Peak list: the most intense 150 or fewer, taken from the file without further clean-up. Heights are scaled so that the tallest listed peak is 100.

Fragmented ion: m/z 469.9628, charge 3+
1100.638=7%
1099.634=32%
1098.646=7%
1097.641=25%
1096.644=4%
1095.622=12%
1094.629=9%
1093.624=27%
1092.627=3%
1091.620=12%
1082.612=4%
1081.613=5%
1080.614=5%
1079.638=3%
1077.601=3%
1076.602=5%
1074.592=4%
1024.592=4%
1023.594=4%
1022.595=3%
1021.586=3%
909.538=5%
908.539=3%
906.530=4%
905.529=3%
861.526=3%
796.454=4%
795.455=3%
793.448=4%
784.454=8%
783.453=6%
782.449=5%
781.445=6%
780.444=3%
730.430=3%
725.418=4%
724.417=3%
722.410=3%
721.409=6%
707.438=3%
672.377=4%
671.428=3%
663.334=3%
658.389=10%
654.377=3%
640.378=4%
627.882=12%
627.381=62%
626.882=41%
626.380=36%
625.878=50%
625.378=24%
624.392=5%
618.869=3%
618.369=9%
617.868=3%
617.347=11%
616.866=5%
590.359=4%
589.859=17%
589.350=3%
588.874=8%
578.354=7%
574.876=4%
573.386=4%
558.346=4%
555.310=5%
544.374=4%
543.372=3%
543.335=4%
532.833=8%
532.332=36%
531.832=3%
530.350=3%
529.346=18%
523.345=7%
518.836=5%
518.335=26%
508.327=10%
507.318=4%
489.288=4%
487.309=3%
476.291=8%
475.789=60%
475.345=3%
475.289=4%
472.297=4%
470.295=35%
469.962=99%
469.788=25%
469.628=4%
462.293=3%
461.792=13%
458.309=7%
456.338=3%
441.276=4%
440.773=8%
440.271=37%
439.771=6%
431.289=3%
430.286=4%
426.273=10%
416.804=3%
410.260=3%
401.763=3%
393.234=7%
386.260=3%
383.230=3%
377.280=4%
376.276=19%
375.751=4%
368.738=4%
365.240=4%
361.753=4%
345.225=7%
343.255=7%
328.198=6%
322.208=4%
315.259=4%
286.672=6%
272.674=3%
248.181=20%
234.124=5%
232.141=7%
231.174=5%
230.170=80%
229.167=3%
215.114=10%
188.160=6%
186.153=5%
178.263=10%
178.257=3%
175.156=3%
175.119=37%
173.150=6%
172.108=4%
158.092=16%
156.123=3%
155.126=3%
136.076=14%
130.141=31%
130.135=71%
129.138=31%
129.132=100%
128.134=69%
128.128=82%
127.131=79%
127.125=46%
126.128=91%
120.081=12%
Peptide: [TMT6plex]-YK[TMT6plex]EALLGR
Est. probability: 99%
Modifications: a TMT 6/10/11-plex tag on the N-terminus and a TMT 6/10/11-plex tag on K2; Monoisotopic mass: 1406.8651 Da; Mass error: +1.0 ppm; Organism: Cricetulus griseus; Observed mass: 1406.867 Da; Residues whose order the peaks leave open: none
Fragment matches:
- reporter, 129.13
- precursor 3+, 469.96
- reporter, 126.13
- reporter, 128.13
- whole tag, 230.17
- reporter, 127.13
- reporter, 130.14
- reporter, 128.13
- b4 2+, 475.79
- reporter, 127.13
- b3 2+, 440.27
- y1, 175.12
- b5 2+, 532.33
- precursor 3+ M+1, 470.30
- reporter, 129.14
- reporter, 130.14
- y5, 529.35
- y1-NH3, 158.09
- immonium Y, 136.08
- y6, 658.39
- y2-NH3, 215.11
- y7 2+, 508.33
- b6 2+, 588.87
- b5 2+ M+1, 532.83
- b3 2+ M+1, 440.77
- b4 2+ M+1, 476.29
- b1, 393.23
- y4, 458.31
- y2, 232.14
- y3, 345.23
- y3-NH3, 328.20
- whole tag M+1, 231.17
- a1, 365.24
- b2 2+, 375.75
- b3 2+ M+2, 441.28
- K[TMT6plex]EA internal, 558.35
- y6-H2O, 640.38
- y5 M+1, 530.35
- b3-H2O, 861.53
- K[TMT6plex]EAL internal, 671.43

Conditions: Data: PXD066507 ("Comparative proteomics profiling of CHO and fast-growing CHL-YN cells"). The analysed material came from Cricetulus griseus. The sample: tmt channels: CHO-K1-IgG cells, CHL-YN-IgG cells, lung tissue (triplicates); fraction: 12. Digestion enzyme: trypsin. Instrument: Orbitrap Fusion Lumos, HCD.